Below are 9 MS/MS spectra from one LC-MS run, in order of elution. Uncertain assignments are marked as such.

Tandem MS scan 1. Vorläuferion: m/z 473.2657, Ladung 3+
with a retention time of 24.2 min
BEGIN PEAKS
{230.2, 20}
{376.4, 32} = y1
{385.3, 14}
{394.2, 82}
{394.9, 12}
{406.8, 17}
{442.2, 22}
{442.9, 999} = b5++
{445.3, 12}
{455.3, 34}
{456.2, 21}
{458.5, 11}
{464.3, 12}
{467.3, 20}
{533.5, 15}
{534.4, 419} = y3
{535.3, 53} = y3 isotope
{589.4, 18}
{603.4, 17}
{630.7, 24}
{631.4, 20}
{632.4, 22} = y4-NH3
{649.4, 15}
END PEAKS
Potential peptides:
1. [TMT6plex]-RGYYN[Deamidated]GTK[TMT6plex]	medium, 65%

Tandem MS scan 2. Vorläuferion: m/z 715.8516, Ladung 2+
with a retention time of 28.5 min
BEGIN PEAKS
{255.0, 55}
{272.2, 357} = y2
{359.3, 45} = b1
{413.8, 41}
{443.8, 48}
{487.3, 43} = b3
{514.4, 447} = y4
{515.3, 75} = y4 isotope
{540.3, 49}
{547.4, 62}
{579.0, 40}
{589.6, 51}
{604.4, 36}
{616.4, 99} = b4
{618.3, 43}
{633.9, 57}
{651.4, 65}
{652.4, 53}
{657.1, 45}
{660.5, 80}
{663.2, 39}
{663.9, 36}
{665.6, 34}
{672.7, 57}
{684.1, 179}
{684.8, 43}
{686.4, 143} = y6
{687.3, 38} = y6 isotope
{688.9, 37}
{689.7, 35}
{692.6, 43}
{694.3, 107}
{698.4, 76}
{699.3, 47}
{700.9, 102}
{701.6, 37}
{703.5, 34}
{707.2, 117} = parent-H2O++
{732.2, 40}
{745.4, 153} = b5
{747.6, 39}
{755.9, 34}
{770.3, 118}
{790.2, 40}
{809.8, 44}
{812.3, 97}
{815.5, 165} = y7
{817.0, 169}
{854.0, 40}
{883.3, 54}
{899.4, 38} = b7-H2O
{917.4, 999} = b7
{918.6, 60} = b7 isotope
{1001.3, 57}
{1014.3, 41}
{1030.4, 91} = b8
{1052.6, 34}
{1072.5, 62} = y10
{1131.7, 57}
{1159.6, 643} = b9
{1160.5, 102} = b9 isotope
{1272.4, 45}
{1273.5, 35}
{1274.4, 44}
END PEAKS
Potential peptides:
1. [TMT6plex]-EAGEQ[Deamidated]GDIEPR	high, 99%
Theoretical neutral mass: 1429.6888 Da | Precursor error: -0.1 ppm | Backbone bonds with an ion: 7 of 10 | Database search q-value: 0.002

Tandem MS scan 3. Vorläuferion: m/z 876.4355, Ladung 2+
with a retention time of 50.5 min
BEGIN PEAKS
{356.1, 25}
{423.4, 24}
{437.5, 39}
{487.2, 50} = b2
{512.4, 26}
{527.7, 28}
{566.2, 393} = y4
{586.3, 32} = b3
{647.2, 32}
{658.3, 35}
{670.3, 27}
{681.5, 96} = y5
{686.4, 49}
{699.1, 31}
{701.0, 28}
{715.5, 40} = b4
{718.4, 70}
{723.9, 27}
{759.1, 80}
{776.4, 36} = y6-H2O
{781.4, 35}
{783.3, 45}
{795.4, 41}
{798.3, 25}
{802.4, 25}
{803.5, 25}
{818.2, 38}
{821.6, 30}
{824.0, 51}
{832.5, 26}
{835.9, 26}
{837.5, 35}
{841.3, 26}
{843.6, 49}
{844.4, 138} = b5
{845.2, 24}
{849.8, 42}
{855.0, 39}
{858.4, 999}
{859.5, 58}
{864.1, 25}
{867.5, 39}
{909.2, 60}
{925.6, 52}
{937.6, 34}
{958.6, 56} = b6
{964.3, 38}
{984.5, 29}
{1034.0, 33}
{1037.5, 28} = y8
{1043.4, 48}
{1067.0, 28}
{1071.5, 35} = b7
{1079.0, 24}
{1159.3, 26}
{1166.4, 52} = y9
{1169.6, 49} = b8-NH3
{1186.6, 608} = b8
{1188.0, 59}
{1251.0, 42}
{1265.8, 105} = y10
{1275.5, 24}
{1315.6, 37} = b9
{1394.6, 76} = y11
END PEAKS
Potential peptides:
1. [TMT6plex]-QEVEENLN[Deamidated]EVYR	high, 99%
Theoretical neutral mass: 1750.8576 Da | Precursor error: -0.7 ppm | Backbone bonds with an ion: 9 of 11 | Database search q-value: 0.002

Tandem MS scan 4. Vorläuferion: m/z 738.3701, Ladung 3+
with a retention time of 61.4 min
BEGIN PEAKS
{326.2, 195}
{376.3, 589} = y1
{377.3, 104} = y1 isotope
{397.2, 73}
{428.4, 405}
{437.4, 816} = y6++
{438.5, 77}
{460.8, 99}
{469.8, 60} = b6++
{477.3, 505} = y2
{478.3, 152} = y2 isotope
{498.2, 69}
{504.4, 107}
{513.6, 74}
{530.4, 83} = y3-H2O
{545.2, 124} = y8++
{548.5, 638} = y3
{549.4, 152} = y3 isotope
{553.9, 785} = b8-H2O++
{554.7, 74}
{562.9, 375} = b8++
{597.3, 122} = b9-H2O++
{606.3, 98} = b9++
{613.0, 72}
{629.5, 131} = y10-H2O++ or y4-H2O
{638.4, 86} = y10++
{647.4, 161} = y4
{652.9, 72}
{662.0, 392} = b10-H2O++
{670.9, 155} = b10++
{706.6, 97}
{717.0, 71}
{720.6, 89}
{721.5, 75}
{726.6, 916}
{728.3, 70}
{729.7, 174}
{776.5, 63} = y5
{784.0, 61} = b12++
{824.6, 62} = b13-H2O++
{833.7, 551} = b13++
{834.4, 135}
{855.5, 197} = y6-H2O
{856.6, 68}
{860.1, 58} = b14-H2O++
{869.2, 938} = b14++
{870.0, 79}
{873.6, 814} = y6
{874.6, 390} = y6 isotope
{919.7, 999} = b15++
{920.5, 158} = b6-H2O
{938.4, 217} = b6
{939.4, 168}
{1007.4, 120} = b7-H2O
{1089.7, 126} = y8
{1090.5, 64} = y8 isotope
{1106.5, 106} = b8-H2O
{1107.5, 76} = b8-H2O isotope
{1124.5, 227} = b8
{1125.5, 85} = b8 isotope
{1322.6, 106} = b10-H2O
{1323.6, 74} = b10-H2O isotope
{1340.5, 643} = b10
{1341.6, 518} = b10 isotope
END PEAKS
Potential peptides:
1. [TMT6plex]-AET[Phospho]PTESVSEPEVATK[TMT6plex]	fairly high, 90%
2. [TMT6plex]-AETPT[Phospho]ESVSEPEVATK[TMT6plex]	very low, 5%
Theoretical neutral mass: 2212.0918 Da | Precursor error: -1.5 ppm | Backbone bonds with an ion: 9 of 15

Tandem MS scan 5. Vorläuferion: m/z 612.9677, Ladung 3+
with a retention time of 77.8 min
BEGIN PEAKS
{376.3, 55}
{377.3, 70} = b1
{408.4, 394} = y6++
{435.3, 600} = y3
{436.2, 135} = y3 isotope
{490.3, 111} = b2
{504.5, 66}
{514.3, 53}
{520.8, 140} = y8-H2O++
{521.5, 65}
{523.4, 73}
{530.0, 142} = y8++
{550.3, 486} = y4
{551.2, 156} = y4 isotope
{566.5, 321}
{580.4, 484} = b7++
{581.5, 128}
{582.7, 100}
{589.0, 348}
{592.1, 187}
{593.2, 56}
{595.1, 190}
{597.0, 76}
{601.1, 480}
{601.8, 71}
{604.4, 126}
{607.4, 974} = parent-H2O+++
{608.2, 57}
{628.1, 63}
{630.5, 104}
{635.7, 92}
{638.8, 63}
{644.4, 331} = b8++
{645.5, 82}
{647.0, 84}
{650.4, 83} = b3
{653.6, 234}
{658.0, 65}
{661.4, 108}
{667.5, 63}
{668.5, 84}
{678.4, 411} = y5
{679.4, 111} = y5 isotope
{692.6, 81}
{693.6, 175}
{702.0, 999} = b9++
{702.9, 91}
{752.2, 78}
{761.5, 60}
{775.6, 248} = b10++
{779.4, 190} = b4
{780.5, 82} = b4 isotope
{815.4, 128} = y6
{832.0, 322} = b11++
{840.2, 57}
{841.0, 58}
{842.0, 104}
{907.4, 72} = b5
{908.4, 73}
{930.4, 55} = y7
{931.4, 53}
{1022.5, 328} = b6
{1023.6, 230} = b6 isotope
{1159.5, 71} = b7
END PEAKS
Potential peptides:
1. [TMT6plex]-FIC[Carbamidomethyl]EQDHQN[Deamidated]FLR	high, 99%
Theoretical neutral mass: 1835.8828 Da | Precursor error: -0.8 ppm | Backbone bonds with an ion: 11 of 11 | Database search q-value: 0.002

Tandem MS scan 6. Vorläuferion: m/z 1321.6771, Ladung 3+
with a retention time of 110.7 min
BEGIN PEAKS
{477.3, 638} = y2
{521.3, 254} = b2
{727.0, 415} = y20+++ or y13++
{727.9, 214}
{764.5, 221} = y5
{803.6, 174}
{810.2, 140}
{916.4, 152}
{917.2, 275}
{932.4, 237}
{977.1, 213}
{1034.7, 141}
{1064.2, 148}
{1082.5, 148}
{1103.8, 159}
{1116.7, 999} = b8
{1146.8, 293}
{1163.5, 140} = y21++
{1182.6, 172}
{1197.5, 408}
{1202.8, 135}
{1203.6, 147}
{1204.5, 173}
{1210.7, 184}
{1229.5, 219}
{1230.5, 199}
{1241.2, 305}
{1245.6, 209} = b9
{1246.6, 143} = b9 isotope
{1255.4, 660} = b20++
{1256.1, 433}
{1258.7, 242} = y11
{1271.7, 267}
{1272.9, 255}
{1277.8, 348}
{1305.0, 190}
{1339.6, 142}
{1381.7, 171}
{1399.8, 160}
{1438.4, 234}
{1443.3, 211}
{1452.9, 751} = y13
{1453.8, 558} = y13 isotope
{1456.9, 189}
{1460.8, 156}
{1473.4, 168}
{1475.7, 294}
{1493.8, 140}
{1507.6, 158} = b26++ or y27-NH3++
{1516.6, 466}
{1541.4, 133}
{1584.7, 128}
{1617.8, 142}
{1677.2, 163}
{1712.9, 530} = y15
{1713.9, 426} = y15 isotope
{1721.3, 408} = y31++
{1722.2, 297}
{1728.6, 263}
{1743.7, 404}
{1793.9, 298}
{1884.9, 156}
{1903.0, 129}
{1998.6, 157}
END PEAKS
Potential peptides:
1. [TMT6plex]-QYPANQGQEVEYFVAGTHPYPPGPGVALTADTK[TMT6plex] picked at isotope +2	medium, 75%
2. [TMT6plex]-QYPAN[Deamidated]QGQEVEYFVAGTHPYPPGPGVALTADTK[TMT6plex] picked at isotope +1	very low, 5%
3. [TMT6plex]-QYPANQ[Deamidated]GQEVEYFVAGTHPYPPGPGVALTADTK[TMT6plex] picked at isotope +1	very low, 5%

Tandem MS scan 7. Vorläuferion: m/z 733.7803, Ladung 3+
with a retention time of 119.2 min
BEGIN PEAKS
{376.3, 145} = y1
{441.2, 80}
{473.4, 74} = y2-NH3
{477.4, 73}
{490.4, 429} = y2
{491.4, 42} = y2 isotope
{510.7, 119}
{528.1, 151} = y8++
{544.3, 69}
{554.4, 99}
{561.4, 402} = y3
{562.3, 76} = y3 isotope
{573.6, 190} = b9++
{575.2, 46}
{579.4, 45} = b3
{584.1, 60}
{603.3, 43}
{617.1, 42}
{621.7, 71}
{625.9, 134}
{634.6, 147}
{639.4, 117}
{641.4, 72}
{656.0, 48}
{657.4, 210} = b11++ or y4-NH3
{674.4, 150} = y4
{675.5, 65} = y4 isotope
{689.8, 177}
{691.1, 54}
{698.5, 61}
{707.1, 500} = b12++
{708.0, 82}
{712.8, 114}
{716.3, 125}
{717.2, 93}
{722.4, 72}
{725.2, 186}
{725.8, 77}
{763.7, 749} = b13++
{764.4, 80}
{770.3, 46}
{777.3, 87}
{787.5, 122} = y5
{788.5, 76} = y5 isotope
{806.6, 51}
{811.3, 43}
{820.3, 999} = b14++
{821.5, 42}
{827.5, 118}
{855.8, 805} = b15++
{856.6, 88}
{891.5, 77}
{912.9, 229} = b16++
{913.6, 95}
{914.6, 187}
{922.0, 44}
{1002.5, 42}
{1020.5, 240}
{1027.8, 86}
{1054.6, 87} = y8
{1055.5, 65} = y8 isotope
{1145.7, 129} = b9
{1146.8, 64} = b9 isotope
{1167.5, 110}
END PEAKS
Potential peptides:
1. [TMT6plex]-VHLPN[Deamidated]GSPIPAVLLANK[TMT6plex]	fairly high, 90%
Theoretical neutral mass: 2198.3193 Da | Precursor error: -0.1 ppm | Backbone bonds with an ion: 7 of 16 | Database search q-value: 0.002

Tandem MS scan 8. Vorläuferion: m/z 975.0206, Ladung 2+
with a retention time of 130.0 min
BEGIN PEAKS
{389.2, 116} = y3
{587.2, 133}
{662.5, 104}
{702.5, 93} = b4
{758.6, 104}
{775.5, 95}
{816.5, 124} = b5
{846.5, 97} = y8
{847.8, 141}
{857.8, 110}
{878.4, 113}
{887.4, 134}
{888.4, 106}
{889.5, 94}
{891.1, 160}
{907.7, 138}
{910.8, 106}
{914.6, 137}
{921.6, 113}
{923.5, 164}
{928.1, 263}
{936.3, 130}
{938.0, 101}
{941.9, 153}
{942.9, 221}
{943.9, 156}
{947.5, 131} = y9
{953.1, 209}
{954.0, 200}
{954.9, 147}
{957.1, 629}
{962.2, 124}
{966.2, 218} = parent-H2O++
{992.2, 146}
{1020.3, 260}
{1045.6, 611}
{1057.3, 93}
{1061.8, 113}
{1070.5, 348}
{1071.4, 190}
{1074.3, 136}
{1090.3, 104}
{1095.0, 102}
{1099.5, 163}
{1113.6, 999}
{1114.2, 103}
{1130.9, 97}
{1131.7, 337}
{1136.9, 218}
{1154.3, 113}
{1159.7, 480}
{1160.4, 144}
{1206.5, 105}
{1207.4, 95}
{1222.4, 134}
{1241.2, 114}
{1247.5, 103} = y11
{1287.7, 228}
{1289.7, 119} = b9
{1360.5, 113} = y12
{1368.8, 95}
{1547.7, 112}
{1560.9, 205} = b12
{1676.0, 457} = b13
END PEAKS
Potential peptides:
1. [TMT6plex]-FVLINWTGEGVN[Deamidated]DVR	medium, 80%

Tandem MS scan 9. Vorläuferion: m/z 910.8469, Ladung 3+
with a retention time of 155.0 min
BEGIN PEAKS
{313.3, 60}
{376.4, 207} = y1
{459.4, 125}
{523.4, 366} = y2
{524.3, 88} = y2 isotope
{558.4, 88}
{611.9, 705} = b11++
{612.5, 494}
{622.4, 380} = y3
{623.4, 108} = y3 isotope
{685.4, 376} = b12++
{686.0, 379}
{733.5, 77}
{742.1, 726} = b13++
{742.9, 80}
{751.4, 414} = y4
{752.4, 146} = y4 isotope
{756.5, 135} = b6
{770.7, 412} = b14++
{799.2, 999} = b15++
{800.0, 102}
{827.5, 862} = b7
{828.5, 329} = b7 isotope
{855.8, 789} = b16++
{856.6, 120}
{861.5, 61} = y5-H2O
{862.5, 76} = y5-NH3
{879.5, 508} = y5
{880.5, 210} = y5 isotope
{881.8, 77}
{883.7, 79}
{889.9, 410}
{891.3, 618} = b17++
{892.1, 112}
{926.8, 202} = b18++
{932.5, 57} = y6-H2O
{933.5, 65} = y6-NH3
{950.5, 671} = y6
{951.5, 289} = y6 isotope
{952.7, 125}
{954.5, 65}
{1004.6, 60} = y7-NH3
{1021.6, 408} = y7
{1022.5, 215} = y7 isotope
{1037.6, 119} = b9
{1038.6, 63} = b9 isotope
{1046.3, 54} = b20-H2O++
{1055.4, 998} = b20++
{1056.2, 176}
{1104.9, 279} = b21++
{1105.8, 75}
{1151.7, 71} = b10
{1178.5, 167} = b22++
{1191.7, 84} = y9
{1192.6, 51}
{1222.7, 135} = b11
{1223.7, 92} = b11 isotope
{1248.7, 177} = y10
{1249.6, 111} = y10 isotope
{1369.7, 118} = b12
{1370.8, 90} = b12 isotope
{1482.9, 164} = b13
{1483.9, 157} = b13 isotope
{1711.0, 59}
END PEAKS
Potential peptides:
1. [TMT6plex]-VAAGDLAPINAFIGGLAAQEVM[Oxidation]K[TMT6plex]	high, 99%
Theoretical neutral mass: 2729.5192 Da | Precursor error: -0.1 ppm | Backbone bonds with an ion: 16 of 22 | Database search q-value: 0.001

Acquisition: Sample species: Homo sapiens. Experimental condition: fraction: 2. The peptides come from proteins digested with trypsin. Instrument used: Orbitrap Fusion Lumos. Fragmentation used: CID. Fragment masses are of low resolution, good to about 0.5 m/z.